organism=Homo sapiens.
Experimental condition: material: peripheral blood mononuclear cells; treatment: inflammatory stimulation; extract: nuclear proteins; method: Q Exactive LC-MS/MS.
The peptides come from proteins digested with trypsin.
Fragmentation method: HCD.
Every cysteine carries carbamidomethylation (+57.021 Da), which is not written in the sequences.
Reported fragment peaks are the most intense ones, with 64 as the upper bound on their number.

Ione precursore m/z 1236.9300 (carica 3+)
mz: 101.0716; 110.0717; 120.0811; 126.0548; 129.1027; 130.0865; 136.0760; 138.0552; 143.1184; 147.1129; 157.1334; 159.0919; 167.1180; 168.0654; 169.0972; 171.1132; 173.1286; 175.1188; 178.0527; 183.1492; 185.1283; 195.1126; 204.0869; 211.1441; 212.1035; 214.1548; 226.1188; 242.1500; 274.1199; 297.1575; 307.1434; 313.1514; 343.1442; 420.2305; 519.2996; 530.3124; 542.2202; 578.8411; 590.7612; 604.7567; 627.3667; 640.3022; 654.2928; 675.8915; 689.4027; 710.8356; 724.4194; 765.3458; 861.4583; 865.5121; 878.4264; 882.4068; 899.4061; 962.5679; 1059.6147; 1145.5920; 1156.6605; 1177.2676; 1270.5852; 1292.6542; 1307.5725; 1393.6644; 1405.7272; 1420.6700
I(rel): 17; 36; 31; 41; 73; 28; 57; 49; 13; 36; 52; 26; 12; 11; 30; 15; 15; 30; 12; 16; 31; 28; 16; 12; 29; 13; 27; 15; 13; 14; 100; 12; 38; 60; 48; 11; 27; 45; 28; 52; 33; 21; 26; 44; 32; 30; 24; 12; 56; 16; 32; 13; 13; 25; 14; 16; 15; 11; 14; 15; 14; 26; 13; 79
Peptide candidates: {"ALENDPDCRHVIPMNPNTNDLFNAVGDGIVLCK": "highly likely, 90%"}
Error: +5.0 ppm
Matched intensity: 58%
Protein: Plastin-2 (LCP1, P13796)
Protein positions: 133-165
Measured neutral mass: 3707.768 Da
Residues the ladder does not order: A1-L2, E3-P6, D7-H10, P13-D20, N23-V25, G26-D27, G28-I29
Assignments: 110.0717 is immonium H; 120.0811 is immonium F; 129.1027 is y1-H2O; 130.0865 is y1-NH3; 143.1184 is int. AV-CO; 147.1129 is y1; 157.1334 is a2; 167.1180 is b2-H2O; 171.1132 is int. AV; 183.1492 is int. IP-CO; 185.1283 is b2; 211.1441 is int. IP; 212.1035 is int. NP; 274.1199 is int. LC; 307.1434 is y2; 313.1514 is int. PNT; 343.1442 is int. PMN; 420.2305 is y3; 519.2996 is y4; 542.2202 is int. PNTND; 604.7567 is b10++; 640.3022 is b6; 654.2928 is b11++; 689.4027 is y6; 710.8356 is b12++; 765.3458 is int. PDCRHV; 861.4583 is y8; 1145.5920 is y11; 1292.6542 is y12; 1307.5725 is b11; 1405.7272 is y13; 1420.6700 is b12